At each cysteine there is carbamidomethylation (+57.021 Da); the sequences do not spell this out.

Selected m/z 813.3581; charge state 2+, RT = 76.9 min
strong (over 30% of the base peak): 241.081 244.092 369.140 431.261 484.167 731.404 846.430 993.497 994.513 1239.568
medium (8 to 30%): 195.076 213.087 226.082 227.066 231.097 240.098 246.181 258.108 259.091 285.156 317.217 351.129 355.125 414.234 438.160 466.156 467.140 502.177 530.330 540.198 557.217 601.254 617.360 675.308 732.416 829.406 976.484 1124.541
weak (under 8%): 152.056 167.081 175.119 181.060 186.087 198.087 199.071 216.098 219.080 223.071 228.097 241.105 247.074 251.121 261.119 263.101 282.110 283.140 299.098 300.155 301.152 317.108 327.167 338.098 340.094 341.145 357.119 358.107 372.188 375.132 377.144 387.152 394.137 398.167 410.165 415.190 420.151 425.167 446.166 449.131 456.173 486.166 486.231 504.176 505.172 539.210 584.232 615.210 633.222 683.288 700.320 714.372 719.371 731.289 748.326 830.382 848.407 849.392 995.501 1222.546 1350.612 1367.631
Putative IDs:
* EEQDMFDNSVNAVK | 99%
Modified residues: none; Precursor error: -1.4 ppm; Cleavages seen: 11 of 13; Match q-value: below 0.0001; Source protein: Malate dehydrogenase (mdh, Q5LXE1); Residues: 293-306; Protein's organism: Ruegeria pomeroyi; Order not shown by the fragments: V13-K14
Labelled peaks:
m/z 246.181: y2
m/z 317.217: y3
m/z 431.261: y4
m/z 530.330: y5
m/z 617.360: y6
m/z 731.404: y7
m/z 846.430: y8
m/z 993.497: y9
m/z 1124.541: y10
m/z 1239.568: y11
m/z 1367.631: y12
m/z 259.091: b2
m/z 387.152: b3
m/z 502.177: b4
m/z 633.222: b5
m/z 414.234: y4-NH3
m/z 714.372: y7-NH3
m/z 829.406: y8-NH3
m/z 976.484: y9-NH3
m/z 1222.546: y11-NH3
m/z 1350.612: y12-NH3
m/z 675.308: y12-H2O++
m/z 241.081: b2-H2O
m/z 369.140: b3-H2O
m/z 484.167: b4-H2O
m/z 615.210: b5-H2O
m/z 231.097: a2
m/z 186.087: internal-NA
m/z 216.098: internal-QD-CO
m/z 219.080: internal-DM-CO
m/z 240.098: internal-EQ-H2O
m/z 244.092: internal-QD
m/z 247.074: internal-DM
m/z 258.108: internal-EQ
m/z 263.101: internal-FD
m/z 283.140: internal-NSV-H2O
m/z 285.156: internal-VNA
m/z 299.098: internal-DNS-H2O
m/z 301.152: internal-NSV
m/z 317.108: internal-DNS
m/z 372.188: internal-SVNA
m/z 375.132: internal-QDM
m/z 377.144: internal-FDN
m/z 415.190: internal-NSVN
m/z 504.176: internal-EQDM

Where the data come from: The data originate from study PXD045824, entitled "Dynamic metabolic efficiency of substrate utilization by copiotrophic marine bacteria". Organisms in this study: Alteromonas macleodii and Ruegeria pomeroyi DSS-3. The digestion used trypsin. Measured on Orbitrap Fusion.